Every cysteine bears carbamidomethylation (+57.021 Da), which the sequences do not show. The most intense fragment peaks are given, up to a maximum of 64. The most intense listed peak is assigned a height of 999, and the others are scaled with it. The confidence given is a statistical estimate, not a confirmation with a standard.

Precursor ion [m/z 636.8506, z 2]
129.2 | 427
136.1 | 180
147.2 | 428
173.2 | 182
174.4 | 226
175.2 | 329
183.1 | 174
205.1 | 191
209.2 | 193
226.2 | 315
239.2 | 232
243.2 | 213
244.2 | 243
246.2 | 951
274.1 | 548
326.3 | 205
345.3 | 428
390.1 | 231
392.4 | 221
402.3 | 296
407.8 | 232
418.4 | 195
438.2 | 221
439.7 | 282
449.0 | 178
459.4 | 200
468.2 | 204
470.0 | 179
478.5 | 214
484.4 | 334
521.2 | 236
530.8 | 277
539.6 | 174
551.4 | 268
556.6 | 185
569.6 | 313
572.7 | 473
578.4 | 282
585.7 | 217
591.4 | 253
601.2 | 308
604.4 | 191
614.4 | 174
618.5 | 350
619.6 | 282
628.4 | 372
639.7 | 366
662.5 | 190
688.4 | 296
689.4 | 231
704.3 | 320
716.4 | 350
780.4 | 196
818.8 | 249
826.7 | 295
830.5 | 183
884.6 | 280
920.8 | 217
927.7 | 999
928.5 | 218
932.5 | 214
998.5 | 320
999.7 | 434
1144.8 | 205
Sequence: KPDDLPAFNKK (near certain)
Modified residues: none
Formula: C58H93N15O17
Theoretical neutral mass: 1271.6874 Da
Precursor error: -0.6 ppm
Share of listed intensity explained: 19%
Bond coverage: 7 of 10
Protein's organism: Deinococcus radiodurans
Annotation:
| m/z | ion |
|---|---|
| 572.7 | y10^2 |
| 147.2 | y1 |
| 129.2 | y1-H2O |
| 704.3 | y6 |
| 998.5 | b9 |
| 226.2 | b2 |
| 884.6 | b8 |
| 551.4 | b5-H2O |
| 438.2 | b4-H2O |
| 932.5 | y8 |
| 209.2 | b2-NH3 |

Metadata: Protein cleavage by trypsin. The data were collected using HCD fragmentation. MS2 resolution: low (0.5 m/z tolerance).